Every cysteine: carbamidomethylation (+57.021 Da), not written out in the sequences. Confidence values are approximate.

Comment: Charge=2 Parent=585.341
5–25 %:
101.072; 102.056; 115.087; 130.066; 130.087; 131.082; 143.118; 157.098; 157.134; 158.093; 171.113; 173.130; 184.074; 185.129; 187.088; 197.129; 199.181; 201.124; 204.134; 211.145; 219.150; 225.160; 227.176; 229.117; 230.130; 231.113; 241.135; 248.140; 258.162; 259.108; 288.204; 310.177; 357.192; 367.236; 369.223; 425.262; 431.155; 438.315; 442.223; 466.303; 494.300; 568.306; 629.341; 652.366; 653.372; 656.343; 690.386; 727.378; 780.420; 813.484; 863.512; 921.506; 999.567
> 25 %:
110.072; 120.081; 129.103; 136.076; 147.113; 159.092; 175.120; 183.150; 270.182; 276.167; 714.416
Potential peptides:
1. AVWVPLLDTR (confident)
Modified residues: none; Formula: C55H88N14O14; Matched intensity: 32%; Protein's organism: Neurospora crassa; Measured neutral mass: 1168.667 Da
Fragment matches:
143.118  a2
158.093  y1-NH3
159.092  immonium W
171.113  b2
175.120  y1
276.167  y2
357.192  b3
714.416  y6
813.484  y7
999.567  y8

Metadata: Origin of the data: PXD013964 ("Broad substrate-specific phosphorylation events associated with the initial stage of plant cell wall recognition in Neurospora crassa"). Sample from Neurospora crassa. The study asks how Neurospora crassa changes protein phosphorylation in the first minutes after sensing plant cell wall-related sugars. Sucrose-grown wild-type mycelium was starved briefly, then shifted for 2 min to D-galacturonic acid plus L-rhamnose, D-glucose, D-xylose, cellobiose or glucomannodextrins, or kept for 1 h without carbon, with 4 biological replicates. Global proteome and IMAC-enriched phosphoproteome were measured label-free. The sample: strain: FGSC 2489; genotype: wild type; medium: Vogel's salts, pre-grown on 2% sucrose; treatment: cellobiose; dose: 0.5%; time: 2 minute. Digested with trypsin. Mass spectrometer used: Q Exactive.